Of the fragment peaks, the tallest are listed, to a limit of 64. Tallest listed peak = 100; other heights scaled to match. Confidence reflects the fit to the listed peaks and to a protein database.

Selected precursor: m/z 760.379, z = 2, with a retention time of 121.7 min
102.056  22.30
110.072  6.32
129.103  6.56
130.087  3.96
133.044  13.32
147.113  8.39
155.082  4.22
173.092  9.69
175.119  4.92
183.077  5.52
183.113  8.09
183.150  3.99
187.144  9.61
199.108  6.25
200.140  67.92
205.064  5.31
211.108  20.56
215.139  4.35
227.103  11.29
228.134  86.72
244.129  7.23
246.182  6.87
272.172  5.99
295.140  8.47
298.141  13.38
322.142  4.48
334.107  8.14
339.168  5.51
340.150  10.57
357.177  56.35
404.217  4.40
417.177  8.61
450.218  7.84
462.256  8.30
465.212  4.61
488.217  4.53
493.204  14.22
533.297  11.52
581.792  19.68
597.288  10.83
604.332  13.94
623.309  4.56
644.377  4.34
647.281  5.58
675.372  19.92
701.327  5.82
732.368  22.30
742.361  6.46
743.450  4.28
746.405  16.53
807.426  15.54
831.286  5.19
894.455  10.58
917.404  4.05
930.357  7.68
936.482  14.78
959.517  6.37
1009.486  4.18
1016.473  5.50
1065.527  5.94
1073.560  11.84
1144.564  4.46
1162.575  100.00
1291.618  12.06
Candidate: GM(+15.99)ELNSEVLDIQR
Estimated confidence: 0.90
Other candidates: none close
Mods: oxidation on M2
Bonds covered: 6 of 12
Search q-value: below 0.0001
Protein: Nebulette (NEBL, O76041)
Location: 424-436
Organism: Homo sapiens
Ions assigned:
102.056  22.30 = Imm-E
110.072  6.32 = none
129.103  6.56 = none
130.087  3.96 = none
133.044  13.32 = none
147.113  8.39 = none
155.082  4.22 = none
173.092  9.69 = none
175.119  4.92 = y1
183.077  5.52 = none
183.113  8.09 = none
183.150  3.99 = none
187.144  9.61 = none
199.108  6.25 = none
200.140  67.92 = none
205.064  5.31 = b2
211.108  20.56 = none
215.139  4.35 = none
227.103  11.29 = none
228.134  86.72 = none
244.129  7.23 = none
246.182  6.87 = none
272.172  5.99 = none
295.140  8.47 = none
298.141  13.38 = none
322.142  4.48 = none
334.107  8.14 = b3
339.168  5.51 = none
340.150  10.57 = none
357.177  56.35 = none
404.217  4.40 = none
417.177  8.61 = none
450.218  7.84 = none
462.256  8.30 = none
465.212  4.61 = none
488.217  4.53 = none
493.204  14.22 = none
533.297  11.52 = none
581.792  19.68 = none
597.288  10.83 = none
604.332  13.94 = none
623.309  4.56 = none
644.377  4.34 = y5
647.281  5.58 = none
675.372  19.92 = none
701.327  5.82 = none
732.368  22.30 = none
742.361  6.46 = none
743.450  4.28 = none
746.405  16.53 = none
807.426  15.54 = none
831.286  5.19 = none
894.455  10.58 = none
917.404  4.05 = none
930.357  7.68 = none
936.482  14.78 = none
959.517  6.37 = y8
1009.486  4.18 = none
1016.473  5.50 = none
1065.527  5.94 = none
1073.560  11.84 = y9
1144.564  4.46 = none
1162.575  100.00 = none
1291.618  12.06 = none

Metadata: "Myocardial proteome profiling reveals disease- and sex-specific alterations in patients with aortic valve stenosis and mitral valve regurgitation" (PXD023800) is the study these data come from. Taxonomy: Homo sapiens. The sample: run type: pooled QC; method: Q Exactive HF-X, label-free data-dependent acquisition, unfractionated. Enzyme used for proteolysis: trypsin. Fragmentation was carried out by HCD.